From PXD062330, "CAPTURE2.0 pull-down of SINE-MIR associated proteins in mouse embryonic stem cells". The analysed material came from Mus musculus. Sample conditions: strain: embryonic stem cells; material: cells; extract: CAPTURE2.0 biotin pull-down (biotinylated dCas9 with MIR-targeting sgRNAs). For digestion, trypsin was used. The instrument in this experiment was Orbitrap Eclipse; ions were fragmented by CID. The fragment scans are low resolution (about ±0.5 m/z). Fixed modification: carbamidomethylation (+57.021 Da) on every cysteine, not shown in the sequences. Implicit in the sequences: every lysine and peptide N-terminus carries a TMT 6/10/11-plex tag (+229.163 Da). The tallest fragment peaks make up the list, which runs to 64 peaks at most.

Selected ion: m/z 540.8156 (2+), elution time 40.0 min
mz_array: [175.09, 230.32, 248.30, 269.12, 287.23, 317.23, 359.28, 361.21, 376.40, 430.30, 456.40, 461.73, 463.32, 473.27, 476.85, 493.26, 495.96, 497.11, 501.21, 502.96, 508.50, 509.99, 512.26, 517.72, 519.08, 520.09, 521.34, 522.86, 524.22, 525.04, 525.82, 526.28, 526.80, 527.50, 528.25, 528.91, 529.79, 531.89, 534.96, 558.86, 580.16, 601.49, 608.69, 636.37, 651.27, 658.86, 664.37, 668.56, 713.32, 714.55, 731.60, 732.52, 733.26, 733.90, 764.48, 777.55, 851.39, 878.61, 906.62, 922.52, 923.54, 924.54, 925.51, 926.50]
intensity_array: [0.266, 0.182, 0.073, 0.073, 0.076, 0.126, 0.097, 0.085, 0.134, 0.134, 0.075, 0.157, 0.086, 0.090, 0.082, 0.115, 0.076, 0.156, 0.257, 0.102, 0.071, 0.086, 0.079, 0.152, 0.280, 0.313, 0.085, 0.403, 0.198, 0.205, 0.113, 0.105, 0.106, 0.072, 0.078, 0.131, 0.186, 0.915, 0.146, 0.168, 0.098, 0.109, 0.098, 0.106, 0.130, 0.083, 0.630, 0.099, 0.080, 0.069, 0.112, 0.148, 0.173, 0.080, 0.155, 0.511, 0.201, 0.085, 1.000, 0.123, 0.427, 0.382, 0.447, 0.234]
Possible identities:
  SLAYIER (confidence 98%)
Calculated mass: 1079.6178 Da; Explained intensity: 37%; Bonds covered: 6 of 6; Observed mass: 1079.617 Da; Residues the ladder does not order: none
Peak annotations: y1 (175.09); y4 (580.16); y5 (651.27); y6 (764.48); b1 (317.23); b2 (430.30); b3 (501.21); b4 (664.37); b5 (777.55); b6 (906.62); y2-NH3 (287.23); a3 (473.27); p-H2O 2+ (531.89)